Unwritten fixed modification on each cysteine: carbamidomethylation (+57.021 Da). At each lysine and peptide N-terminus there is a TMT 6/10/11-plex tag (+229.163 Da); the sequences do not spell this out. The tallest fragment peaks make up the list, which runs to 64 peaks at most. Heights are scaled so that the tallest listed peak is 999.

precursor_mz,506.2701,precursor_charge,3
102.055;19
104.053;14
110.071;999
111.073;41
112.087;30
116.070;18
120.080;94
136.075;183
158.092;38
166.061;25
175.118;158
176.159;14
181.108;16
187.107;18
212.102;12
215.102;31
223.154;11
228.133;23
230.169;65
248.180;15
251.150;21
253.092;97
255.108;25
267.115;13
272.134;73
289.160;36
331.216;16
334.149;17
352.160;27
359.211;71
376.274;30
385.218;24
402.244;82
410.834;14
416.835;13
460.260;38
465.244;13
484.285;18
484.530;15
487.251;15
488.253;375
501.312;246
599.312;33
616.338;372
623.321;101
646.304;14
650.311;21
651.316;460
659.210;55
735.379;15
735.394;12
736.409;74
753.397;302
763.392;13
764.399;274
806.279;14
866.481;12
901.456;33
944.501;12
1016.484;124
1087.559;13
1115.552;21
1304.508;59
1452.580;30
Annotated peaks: y1 +R at 175.118 | y2 +N at 289.160 | y3 +L at 402.244 | y4 +V at 501.312 | y5 +D at 616.338 | y6 +H at 753.397 | y7 +L at 866.481 | b1 +E at 359.211 | b2 +E at 488.253 | b3 +Y at 651.316 | b4 +L at 764.399 | b5 +H at 901.456 | b6 +D at 1016.484 | b7 +V at 1115.552 | y1-17 at 158.092 | y2-17 at 272.134 | y3-17 at 385.218 | y4-17 at 484.285 | y5-17 at 599.312 | a1 at 331.216 | a2 at 460.260 | a3 at 623.321 | a4 at 736.409 | a7 at 1087.559 | DV-28 internal at 187.107 | DV internal at 215.102 | LH-28 internal at 223.154 | LN internal at 228.133 | LH internal at 251.150 | HD internal at 253.092 | HDV internal at 352.160 | LHDV internal at 465.244 | imm(E) at 102.055 | imm(H) at 110.071 | imm(R-17) at 112.087 | imm(Y) at 136.075 | intact tag at 230.169 | imm(H) 13C at 111.073
Call: EEYLHDVLNR
Probability correct: 99%
Mods: only the fixed ones
Chemical formula: C64[13C]4H106N17[15N]O21
Precursor error: +0.0 ppm
Share of listed intensity explained: 88%
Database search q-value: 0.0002
Source protein: Pyruvate kinase (NEMVEDRAFT_v1g157664, A7RER9)
Location: 8-17
Neutral mass: 1515.788 Da
Residues whose order the peaks leave open: none

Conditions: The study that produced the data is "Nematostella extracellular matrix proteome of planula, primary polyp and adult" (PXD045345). Taxonomy: Nematostella vectensis. Experimental condition: material: decellularized mesoglea (extracellular matrix). Enzyme used for proteolysis: trypsin. The instrument was Q Exactive.